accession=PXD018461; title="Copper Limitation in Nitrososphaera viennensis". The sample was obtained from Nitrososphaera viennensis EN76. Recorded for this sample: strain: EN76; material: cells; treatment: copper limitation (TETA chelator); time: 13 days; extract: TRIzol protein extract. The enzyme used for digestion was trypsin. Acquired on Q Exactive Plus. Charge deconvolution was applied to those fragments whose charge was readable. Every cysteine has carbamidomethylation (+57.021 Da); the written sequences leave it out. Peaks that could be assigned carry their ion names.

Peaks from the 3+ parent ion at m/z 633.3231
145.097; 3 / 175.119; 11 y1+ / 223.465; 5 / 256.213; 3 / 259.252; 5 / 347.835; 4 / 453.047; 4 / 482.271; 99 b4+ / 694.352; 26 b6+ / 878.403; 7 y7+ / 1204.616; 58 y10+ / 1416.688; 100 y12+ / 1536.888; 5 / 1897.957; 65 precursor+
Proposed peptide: RLPDPDGIRTEIECAR
Probability: 0.90
Modifications: only the fixed ones
Calculated monoisotopic mass: 1896.9476 Da
Precursor mass error: -0.1 ppm
Matched intensity: 92%
Bonds covered: 4 of 15
Measured neutral mass: 1896.947 Da
Order not shown by the fragments: R1-D4, P5-D6, G7-R9, T10-A15